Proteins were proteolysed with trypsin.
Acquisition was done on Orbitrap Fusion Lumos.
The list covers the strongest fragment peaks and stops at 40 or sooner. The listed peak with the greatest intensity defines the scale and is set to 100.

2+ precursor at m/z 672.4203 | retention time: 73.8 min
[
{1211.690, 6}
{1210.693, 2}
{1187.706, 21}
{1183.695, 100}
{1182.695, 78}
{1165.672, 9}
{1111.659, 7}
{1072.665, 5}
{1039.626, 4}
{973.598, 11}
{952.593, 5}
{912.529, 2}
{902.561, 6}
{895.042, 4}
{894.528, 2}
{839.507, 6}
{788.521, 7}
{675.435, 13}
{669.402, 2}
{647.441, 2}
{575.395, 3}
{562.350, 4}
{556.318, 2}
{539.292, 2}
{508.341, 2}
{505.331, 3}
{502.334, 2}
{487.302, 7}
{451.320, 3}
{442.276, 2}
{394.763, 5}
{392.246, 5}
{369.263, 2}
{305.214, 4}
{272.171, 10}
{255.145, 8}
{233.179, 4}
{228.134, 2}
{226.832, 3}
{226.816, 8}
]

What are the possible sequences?
[+304.2071]-SIGLLNAVPR (prob. 99%)

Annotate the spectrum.
255.15,y2-NH3
272.17,y2
305.21,intact tag
392.25,b1
442.28,y4
505.33,b2
539.29,y5-NH3
556.32,y5
562.35,b3
647.44,a4
669.40,y6
675.44,b4
788.52,b5
839.51,y8
902.56,b6
952.59,y9
973.60,b7
1072.67,b8

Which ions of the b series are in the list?
b1, b2, b3, b4, b5, b6, b7 and b8.